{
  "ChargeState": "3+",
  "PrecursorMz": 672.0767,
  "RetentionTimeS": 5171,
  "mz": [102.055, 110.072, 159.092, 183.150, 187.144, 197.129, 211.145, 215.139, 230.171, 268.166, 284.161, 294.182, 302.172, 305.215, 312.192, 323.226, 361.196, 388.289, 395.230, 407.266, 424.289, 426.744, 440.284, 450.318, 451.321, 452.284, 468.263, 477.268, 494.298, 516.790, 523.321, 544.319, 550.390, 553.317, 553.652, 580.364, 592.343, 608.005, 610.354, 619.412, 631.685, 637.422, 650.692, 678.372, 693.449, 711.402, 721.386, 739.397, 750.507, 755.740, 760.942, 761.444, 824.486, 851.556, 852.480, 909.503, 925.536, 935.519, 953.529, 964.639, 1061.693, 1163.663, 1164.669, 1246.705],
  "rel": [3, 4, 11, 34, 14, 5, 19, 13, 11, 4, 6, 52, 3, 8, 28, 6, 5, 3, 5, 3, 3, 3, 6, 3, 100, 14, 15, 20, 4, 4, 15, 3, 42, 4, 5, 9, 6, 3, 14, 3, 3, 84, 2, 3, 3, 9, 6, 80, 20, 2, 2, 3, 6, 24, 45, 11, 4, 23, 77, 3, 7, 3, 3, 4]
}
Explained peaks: {"y1 +K(+304.21)": 451.321, "y2 +V": 550.390, "y3 +S": 637.422, "y4 +I": 750.507, "y5 +T": 851.556, "y6 +I": 964.639, "y7 +P": 1061.693, "b1 +(+304.21)-F": 452.284, "b2 +A": 523.321, "b3 +S": 610.354, "b4 +E": 739.397, "b5 +I": 852.480, "b6 +T": 953.529, "b8 +PI": 1163.663, "y3-H2O": 619.412, "b3-H2O": 592.343, "b4-H2O": 721.386, "b6-H2O": 935.519, "b9-H2O": 1246.705, "a1": 424.289, "a4": 711.402, "a5": 824.486, "a6": 925.536, "int PI-CO": 183.150, "int IT-CO": 187.144, "int IT-H2O": 197.129, "int PI": 211.145, "int IT": 215.139, "int TIS-H2O": 284.161, "int ITP-H2O": 294.182, "int TIS": 302.172, "int ITP": 312.192, "immonium E": 102.055, "whole tag": 305.215, "b8 iso1": 1164.669}
Plausible peptides:
1. (+304.21)-FASEITPITISVK(+304.21) [very high]
Mods: a TMTpro tag on the N-terminus and a TMTpro tag on K13; Chemical formula: C81[13C]14H158N16[15N]4O26; Calculated monoisotopic mass: 2013.2007 Da; Error: +3.7 ppm; Backbone bonds with an ion: 12 of 12; Taxon: Mus musculus; Order taken from the database: none

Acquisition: The sample under study is from Mus musculus. Enzyme used for proteolysis: trypsin. MS2 spectra: HCD, acquired on Orbitrap Fusion Lumos.